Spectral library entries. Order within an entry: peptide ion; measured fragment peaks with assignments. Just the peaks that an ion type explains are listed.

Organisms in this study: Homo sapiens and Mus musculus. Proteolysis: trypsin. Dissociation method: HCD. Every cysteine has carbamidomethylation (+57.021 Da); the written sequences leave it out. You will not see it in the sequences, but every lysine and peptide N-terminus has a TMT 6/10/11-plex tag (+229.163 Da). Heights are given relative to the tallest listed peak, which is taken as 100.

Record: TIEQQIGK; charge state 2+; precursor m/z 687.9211
230.170|100 whole tag
331.218|16 b1
376.276|26 y1
433.298|21 y2
444.304|6 b2
546.381|5 y3
573.345|12 b3
674.444|4 y4
678.917|6 precursor-H2O^2
679.407|8 precursor-NH3^2
701.405|10 b4
801.472|5 a5
829.463|9 b5
931.542|6 y6
942.541|4 b6
Certainty: 99%

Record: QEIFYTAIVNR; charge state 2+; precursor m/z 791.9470
136.075|13 immonium Y
175.118|37 y1
230.170|100 whole tag
272.135|19 y2-NH3
289.161|7 y2
330.234|20 a1
358.228|32 b1
371.202|8 y3-NH3
388.230|7 y3
459.276|14 a2
487.271|57 b2
572.356|14 y5
600.354|34 b3
673.396|11 y6
747.422|36 b4
782.937|11 precursor-H2O^2
783.431|28 precursor-NH3^2
836.456|12 y7
910.482|17 b5
983.526|22 y8
993.519|10 b6-H2O
1011.531|14 b6
1064.558|10 b7-H2O
1082.567|22 b7
1096.608|19 y9
1195.649|10 b8
1207.635|6 y10-H2O
1225.650|21 y10
Certainty: 99%

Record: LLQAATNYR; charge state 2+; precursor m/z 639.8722
112.087|3 immonium R-NH3
136.075|16 immonium Y
158.092|11 y1-NH3
175.118|37 y1
200.103|2 internal-QA
216.097|6 internal-TN
230.170|100 whole tag
242.150|7 internal-LQ
250.118|7 internal-NY-CO
271.140|3 internal-QAA
278.113|3 internal-NY
313.187|6 internal-LQA
315.259|38 a1
321.156|18 y2-NH3
338.182|10 y2
343.254|58 b1
428.342|7 a2
435.198|13 y3-NH3
452.224|6 y3
456.338|34 b2
536.245|4 y4-NH3
553.272|5 y4
556.401|6 a3
584.395|44 b3
624.309|10 y5
627.437|6 a4
630.865|5 precursor-H2O^2
631.360|7 precursor-NH3^2
655.432|40 b4
695.346|18 y6
698.474|4 a5
726.469|26 b5
805.391|3 y7-H2O
806.378|6 y7-NH3
809.503|5 b6-H2O
823.403|23 y7
827.516|13 b6
919.462|3 y8-NH3
923.548|3 b7-H2O
936.486|39 y8
941.559|13 b7
Certainty: 99%

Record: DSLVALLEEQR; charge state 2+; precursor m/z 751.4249
158.092|13 y1-NH3
175.118|46 y1
230.170|51 whole tag
240.097|6 internal-EQ-H2O
241.082|5 internal-EE-H2O
243.133|4 internal-LE
258.107|5 internal-EQ
259.092|4 internal-EE
285.167|5 y2-H2O
286.150|24 y2-NH3
303.177|87 y2
345.197|49 b1
404.235|14 a2
415.195|7 y3-NH3
432.225|62 b2
517.319|21 a3
527.302|4 b3-H2O
545.313|55 b3
561.264|7 y4
616.386|11 a4
644.382|62 b4
674.348|16 y5
687.421|5 a5
715.418|100 b5
742.420|22 precursor-H2O^2
787.428|18 y6
800.510|5 a6
828.503|81 b6
841.436|4 y7-NH3
858.468|34 y7
941.586|30 b7
957.533|26 y8
1070.627|45 b8
1157.651|52 y10
1199.672|19 b9
Certainty: 99%

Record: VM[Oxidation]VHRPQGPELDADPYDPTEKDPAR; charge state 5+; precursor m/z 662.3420
136.075|6 immonium Y
159.076|4 internal-DA-CO
175.118|21 y1
187.071|4 internal-DA
227.101|4 internal-PE
229.119|4 internal-LD
230.170|18 whole tag
233.128|19 internal-PY-CO
261.122|5 internal-PY
301.243|12 a1
326.183|6 y3-NH3
329.238|7 b1
343.208|100 y3
376.150|16 internal-DPY
434.754|5 b5^2
459.582|8 b10^3
459.916|10 b10^3 M+1
476.275|5 b2
506.597|4 y11^3
523.297|4 y7^2
535.618|9 b12^3
535.952|13 b12^3 M+1
571.822|83 y8^2
575.821|16 b8^2
629.336|15 y9^2
629.840|20 y9^2 M+1
688.869|34 b10^2
710.868|11 y10^2
711.368|14 y10^2 M+1
745.409|5 b11^2
745.910|6 b11^2 M+1
759.393|32 y11^2
759.895|36 y11^2 M+1
800.436|32 internal-PTEKD
802.924|16 b12^2
803.426|27 b12^2 M+1
895.956|15 b14^2
896.458|26 b14^2 M+1
1079.528|4 y17^2
Certainty: 99%